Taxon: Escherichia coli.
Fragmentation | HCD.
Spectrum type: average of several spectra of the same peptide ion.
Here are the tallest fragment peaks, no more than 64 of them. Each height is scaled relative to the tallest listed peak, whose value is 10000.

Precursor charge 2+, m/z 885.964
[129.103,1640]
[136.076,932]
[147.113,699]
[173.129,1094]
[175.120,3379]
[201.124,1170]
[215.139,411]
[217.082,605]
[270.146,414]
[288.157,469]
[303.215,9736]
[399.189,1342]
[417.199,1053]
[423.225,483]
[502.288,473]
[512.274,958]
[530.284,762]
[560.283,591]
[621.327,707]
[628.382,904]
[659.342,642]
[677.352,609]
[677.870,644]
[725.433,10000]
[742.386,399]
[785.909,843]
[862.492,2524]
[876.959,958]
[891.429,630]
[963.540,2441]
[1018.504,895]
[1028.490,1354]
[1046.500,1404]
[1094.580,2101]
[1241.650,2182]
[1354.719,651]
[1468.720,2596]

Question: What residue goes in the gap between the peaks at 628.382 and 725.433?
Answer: Spacing 97.051 -> proline (P), residue mass 97.053.

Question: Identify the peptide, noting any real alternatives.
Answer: SLSELFMTHPPLDKR, almost certain

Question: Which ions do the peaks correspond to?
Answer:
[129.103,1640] [n/a]
[136.076,932] [n/a]
[147.113,699] [n/a]
[173.129,1094] [a2]
[175.120,3379] [y1]
[201.124,1170] [b2]
[215.139,411] [n/a]
[217.082,605] [internal SE]
[270.146,414] [b3-H2O]
[288.157,469] [b3]
[303.215,9736] [y2]
[399.189,1342] [b4-H2O]
[417.199,1053] [b4]
[423.225,483] [internal PPLD]
[502.288,473] [a5]
[512.274,958] [b5-H2O]
[530.284,762] [b5]
[560.283,591] [n/a]
[621.327,707] [y10++]
[628.382,904] [y5]
[659.342,642] [b6-H2O]
[677.352,609] [b6]
[677.870,644] [y11++]
[725.433,10000] [y6]
[742.386,399] [y12++]
[785.909,843] [y13++]
[862.492,2524] [y7]
[876.959,958] [prec-H2O++]
[891.429,630] [b8-H2O]
[963.540,2441] [y8]
[1018.504,895] [a9]
[1028.490,1354] [b9-H2O]
[1046.500,1404] [b9]
[1094.580,2101] [y9]
[1241.650,2182] [y10]
[1354.719,651] [n/a]
[1468.720,2596] [b13]

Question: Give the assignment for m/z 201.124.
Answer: The ion at m/z 201.124 is b2, corresponding to the first 2 residues (SL), charge 1+.

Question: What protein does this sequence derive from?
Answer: Protease HtpX (htpX, P23894), residues 268 to 282.

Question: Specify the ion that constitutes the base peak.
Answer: The ion at m/z 725.433 is y6, corresponding to the last 6 residues (PPLDKR), charge 1+.

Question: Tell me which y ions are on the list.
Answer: y1, y2, y5, y6, y7, y8, y9, y10, y11, y12 and y13.